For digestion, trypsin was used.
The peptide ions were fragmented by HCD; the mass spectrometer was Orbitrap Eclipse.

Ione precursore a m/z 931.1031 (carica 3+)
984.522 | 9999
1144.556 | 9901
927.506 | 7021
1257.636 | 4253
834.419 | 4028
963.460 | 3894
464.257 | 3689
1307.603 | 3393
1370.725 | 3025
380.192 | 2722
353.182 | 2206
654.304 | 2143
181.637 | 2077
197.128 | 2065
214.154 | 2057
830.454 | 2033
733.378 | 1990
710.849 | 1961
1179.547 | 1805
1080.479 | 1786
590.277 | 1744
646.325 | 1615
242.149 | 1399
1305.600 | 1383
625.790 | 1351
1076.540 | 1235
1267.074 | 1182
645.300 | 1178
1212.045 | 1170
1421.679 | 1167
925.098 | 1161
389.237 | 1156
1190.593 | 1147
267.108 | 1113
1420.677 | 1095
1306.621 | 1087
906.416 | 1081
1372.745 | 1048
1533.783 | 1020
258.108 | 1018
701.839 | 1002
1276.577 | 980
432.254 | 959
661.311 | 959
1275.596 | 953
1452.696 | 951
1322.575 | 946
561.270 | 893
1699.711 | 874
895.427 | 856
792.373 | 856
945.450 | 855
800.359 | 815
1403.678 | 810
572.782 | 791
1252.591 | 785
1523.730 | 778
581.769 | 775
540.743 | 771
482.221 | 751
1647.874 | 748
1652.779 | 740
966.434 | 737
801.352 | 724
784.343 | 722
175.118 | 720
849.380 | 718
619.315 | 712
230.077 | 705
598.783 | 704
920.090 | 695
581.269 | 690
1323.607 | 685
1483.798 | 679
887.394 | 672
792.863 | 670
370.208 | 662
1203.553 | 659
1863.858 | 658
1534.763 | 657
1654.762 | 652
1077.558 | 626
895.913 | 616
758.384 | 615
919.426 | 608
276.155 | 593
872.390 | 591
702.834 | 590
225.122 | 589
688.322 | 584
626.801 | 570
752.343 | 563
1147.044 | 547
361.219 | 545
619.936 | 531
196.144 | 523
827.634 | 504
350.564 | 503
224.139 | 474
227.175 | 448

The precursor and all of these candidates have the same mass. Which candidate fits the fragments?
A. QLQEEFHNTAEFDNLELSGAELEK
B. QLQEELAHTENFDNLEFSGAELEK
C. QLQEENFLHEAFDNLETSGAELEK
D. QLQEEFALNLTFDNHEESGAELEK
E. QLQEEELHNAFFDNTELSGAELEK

Answer: C, QLQEENFLHEAFDNLETSGAELEK. A count of matched b and y ions gives 7 for A, 9 for B, 17 for C, 7 for D and 13 for E.

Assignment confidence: almost certain
Peak identities: 834.419 y8 | 963.460 y9 | 353.182 b3-17 | 214.154 a2 | 733.378 y7 | 242.149 b2 | 1305.600 y12 | 625.790 b10-18^2 | 1076.540 y10 | 1267.074 y22-17^2 | 925.098 parent-18^3 | 389.237 y3 | 1190.593 y11 | 906.416 b15-17^2 | 258.108 int. GAE | 661.311 b11-18^2 | 1275.596 y22^2 | 1452.696 y13 | 561.270 b9-18^2 | 895.427 y16^2 | 792.373 b13-18^2 | 945.450 y9-18 | 1523.730 y14 | 482.221 b4-17 | 1652.779 y15 | 801.352 b13^2 | 849.380 b14-18^2 | 1323.607 y23-17^2 | 792.863 b13-17^2 | 370.208 b3 | 276.155 y2 | 872.390 b7-17 | 225.122 b2-17 | 1147.044 y20^2 | 224.139 b2-18
Apparently also in the isolation window: EHLPAATMDNVQILIC[Carbamidomethyl]GPPAMVASVR (3+), giving 175.118 y1 | 267.108 b2 | 361.219 y3 | 380.192 b3 | 432.254 y4 | 619.315 b6 | 830.454 y8 | 927.506 y9 | 966.434 b9 | 984.522 y10 | 1080.479 b10 | 1144.556 y11 | 1179.547 b11 | 1257.636 y12 | 1307.603 b12 | 1370.725 y13